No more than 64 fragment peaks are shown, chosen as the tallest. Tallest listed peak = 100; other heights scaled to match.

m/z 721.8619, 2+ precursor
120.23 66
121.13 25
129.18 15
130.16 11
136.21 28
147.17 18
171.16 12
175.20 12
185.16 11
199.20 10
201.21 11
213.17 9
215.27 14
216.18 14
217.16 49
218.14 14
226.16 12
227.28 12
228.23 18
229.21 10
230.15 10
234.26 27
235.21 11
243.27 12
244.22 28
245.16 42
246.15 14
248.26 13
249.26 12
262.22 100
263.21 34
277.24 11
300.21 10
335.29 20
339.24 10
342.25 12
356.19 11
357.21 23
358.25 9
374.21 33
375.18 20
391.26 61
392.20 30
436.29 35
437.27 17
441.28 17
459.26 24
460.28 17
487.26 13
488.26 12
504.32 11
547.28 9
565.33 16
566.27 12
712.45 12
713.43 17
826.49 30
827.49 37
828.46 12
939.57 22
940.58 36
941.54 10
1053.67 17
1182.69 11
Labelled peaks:
- 147.17: y1 +K
- 248.26: y2 +T
- 335.29: y3 +S
- 436.29: y4 +T
- 565.33: y5 +E
- 712.45: y6 +F
- 826.49: y7 +N
- 939.57: y8 +I
- 262.22: b2 +FN
- 391.26: b3 +E
- 504.32: b4 +L
- 129.18: y1-H2O
- 244.22: b2-H2O
- 245.16: b2-NH3
- 374.21: b3-NH3
- 487.26: b4-NH3
- 234.26: a2
Match: FNELINFETSTK (0.99)
Modifications: none
Formula: C65H99N15O22
Theoretical neutral mass: 1441.7089 Da
Precursor error: +0.2 ppm
Matched intensity: 38%
Bonds covered: 10 of 11
Protein's organism: Apis mellifera
Stretches of unproven order: F1-N2

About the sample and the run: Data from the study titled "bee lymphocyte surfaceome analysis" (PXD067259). This sample is of Apis mellifera origin. Proteolysis was carried out with trypsin. Fragmentation was carried out by HCD, with Orbitrap Exploris 240 as the instrument. Expect fragment mass errors of up to 0.5 m/z.